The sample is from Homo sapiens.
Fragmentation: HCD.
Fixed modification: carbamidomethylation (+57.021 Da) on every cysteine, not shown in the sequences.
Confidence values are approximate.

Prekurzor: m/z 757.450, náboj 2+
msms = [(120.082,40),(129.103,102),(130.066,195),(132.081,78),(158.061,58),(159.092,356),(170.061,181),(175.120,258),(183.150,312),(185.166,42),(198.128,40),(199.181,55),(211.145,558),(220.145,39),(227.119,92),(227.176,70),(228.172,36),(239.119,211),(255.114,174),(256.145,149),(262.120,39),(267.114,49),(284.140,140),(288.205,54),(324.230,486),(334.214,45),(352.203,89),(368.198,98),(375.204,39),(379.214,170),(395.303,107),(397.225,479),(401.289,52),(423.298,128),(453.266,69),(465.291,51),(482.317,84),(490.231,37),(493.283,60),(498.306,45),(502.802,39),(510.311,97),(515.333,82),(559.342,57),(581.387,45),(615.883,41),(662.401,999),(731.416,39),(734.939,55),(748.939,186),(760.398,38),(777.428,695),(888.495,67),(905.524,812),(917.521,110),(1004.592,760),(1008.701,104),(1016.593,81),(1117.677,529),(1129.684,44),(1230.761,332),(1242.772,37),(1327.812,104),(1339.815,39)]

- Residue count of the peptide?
  The peptide has 12 residues.

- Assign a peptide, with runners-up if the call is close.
  WPLLVKDFNLLR
Reliability: 0.99

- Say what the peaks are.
  175.120: y1; 288.205: y2; 401.289: y3; 515.333: y4; 662.401: y5; 777.428: y6; 905.524: y7; 453.266: y7++; 1004.592: y8; 502.802: y8++; 1117.677: y9; 559.342: y9++; 1230.761: y10; 615.883: y10++; 1327.812: y11; 284.140: b2; 397.225: b3; 510.311: b4; 498.306: y4-NH3; 760.398: y6-NH3; 888.495: y7-NH3; 379.214: b3-H2O; 256.145: a2; 482.317: a4; 748.939: parent-NH3++; 183.150: internal PL-CO; 199.181: internal LL-CO; 211.145: internal PL; 227.176: internal LL; 228.172: internal VK; 262.120: internal FN; 324.230: internal PLL; 375.204: internal FNL; 423.298: internal PLLV; 490.231: internal DFNL; 120.082: imm F; 159.092: imm W